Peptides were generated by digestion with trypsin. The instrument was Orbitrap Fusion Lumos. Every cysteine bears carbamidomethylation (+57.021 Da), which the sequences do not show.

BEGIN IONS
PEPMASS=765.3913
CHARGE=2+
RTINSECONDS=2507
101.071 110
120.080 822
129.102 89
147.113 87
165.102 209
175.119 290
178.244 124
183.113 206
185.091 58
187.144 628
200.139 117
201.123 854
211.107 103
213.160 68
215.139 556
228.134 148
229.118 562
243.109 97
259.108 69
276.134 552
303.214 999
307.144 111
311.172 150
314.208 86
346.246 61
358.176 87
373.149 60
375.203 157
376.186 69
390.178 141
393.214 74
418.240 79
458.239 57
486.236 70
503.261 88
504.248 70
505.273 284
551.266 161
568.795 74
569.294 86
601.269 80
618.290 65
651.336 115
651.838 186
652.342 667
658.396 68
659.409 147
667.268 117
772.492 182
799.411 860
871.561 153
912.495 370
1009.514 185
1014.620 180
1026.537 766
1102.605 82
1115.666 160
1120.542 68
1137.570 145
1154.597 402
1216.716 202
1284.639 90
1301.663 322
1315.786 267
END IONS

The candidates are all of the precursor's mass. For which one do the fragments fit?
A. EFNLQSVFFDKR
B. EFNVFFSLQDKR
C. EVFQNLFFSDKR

Chosen: C (EVFQNLFFSDKR). Per candidate, the matched b and y ions number 5 for A, 3 for B and 15 for C.

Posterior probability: 0.99
Labelled peaks:
- Q immonium, 101.07
- F immonium, 120.08
- y1, 175.12
- int(NL-CO), 200.14
- a2, 201.12
- b2-H2O, 211.11
- int(NL), 228.13
- b2, 229.12
- int(QN), 243.11
- int(FQ), 276.13
- y2, 303.21
- b3-H2O, 358.18
- int(VFQ), 375.20
- b3, 376.19
- int(FQN), 390.18
- y3, 418.24
- b4-H2O, 486.24
- int(FQNL), 503.26
- b4, 504.25
- y4, 505.27
- y9-H2O^2, 568.80
- y9-NH3^2, 569.29
- b5, 618.29
- y10^2, 651.34
- y5, 652.34
- y6, 799.41
- y7, 912.50
- y8-NH3, 1009.51
- y8, 1026.54
- y9-NH3, 1137.57
- y9, 1154.60
- y10-NH3, 1284.64
- y10, 1301.66